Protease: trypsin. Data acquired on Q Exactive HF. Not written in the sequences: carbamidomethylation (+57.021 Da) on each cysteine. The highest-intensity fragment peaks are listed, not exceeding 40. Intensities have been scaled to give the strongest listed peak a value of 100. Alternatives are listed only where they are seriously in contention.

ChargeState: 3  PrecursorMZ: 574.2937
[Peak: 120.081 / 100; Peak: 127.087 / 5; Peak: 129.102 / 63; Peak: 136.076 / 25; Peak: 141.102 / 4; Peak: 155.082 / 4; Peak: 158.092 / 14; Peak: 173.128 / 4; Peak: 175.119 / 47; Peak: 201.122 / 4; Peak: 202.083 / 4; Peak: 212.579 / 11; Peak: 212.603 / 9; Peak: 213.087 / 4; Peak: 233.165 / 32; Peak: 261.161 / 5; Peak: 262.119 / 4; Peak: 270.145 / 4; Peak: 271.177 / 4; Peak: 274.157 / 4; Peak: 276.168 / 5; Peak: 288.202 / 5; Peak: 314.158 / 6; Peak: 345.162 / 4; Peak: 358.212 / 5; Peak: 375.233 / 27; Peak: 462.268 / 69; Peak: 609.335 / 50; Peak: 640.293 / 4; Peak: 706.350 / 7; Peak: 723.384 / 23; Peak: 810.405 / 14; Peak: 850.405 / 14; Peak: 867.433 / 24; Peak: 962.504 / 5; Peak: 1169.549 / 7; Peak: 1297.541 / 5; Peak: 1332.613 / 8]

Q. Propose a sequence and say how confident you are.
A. LFKYGSGTGSNFSSLR, 99%

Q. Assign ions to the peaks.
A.
- y1+, 175.119
- y2+, 288.202
- y3+, 375.233
- y4+, 462.268
- y6+, 723.384
- y7+, 810.405
- y8+, 867.433
- y12+, 1169.549
- y13+, 1332.613
- b2+, 261.161
- b5+, 609.335
- y1-NH3+, 158.092
- y2-NH3+, 271.177
- y3-NH3+, 358.212
- y6-NH3+, 706.350
- y8-NH3+, 850.405
- a2+, 233.165
- int(SL-CO), 173.128
- int(SL), 201.122
- int(SN), 202.083
- int(NF), 262.119
- int(FK), 276.168
- immonium F, 120.081
- immonium Y, 136.076

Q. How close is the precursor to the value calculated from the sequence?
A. The m/z calculates to 574.2933, so the error is +0.7 ppm.

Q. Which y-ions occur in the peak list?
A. y1, y2, y3, y4, y6, y7, y8, y12 and y13.